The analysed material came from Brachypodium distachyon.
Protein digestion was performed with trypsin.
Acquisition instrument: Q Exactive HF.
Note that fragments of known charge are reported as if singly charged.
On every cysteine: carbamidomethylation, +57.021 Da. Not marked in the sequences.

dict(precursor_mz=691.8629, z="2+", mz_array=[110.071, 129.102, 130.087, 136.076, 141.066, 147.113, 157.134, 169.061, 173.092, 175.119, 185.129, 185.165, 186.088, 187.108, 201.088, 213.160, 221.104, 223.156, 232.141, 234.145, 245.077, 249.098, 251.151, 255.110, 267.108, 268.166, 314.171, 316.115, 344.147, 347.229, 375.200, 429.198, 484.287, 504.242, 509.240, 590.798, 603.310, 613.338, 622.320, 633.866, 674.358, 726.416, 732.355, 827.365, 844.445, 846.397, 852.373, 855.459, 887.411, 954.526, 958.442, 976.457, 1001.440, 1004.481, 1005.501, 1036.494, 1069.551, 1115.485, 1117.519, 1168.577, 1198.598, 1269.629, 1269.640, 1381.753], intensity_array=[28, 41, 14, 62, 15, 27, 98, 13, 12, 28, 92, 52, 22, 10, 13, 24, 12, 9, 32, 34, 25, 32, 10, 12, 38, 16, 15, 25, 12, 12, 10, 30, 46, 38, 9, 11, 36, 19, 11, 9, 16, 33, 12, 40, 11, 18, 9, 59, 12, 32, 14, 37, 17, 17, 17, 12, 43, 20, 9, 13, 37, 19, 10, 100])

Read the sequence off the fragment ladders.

Precursor at m/z 691.8629 and 2+, hence neutral mass 1381.711 Da.

y ions read from the C-terminal end; the starting point is water plus a proton (19.018):
y1 147.113: +128.095 = K
y2 234.145: +87.032 = S
y3 347.229: +113.084 = L/I
y4 484.287: +137.058 = H
y6 726.416: +242.129 = possibly E + L/I, or K + N (order not shown)
y7 855.459: +129.043 = E
y8 954.526: +99.067 = V
y9 1069.551: +115.025 = D
y10 1198.598: +129.047 = E
y11 1269.629: +71.031 = A
Step from the last y ion to MH+: 113.09 = L/I

Series: b; read from: N-terminus; start: a proton (1.007):
b2 185.129: +184.122 = possibly A + L/I (order not shown)
b3 314.171: +129.042 = E
b4 429.198: +115.027 = D
b ion 1036.494: +607.296 = an unassigned stretch
Step from the final b ion to the whole peptide (MH+ - H2O): 328.21 = an unassigned stretch

Combined: LAEDVE[242.129 Da]HLSK. These steps give only the mass of each gap. L = Leu or Ile.

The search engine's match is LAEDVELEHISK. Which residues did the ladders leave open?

- LE: calculated 242.127, observed 242.129
Its calculated mass is 1381.709 Da, and the precursor gives 1381.711.

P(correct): 0.99
Fragment matches: 110.071 (Imm-H), 129.102 (y1-H2O), 130.087 (y1-NH3), 147.113 (y1), 157.134 (a2), 185.129 (b2), 234.145 (y2), 314.171 (b3), 316.115 (internal AED), 344.147 (internal EDV), 347.229 (y3), 429.198 (b4), 484.287 (y4), 509.240 (internal ELEH), 590.798 (y10-H2O^2), 726.416 (y6), 855.459 (y7), 954.526 (y8), 1036.494 (b9), 1069.551 (y9), 1198.598 (y10), 1269.629 (y11)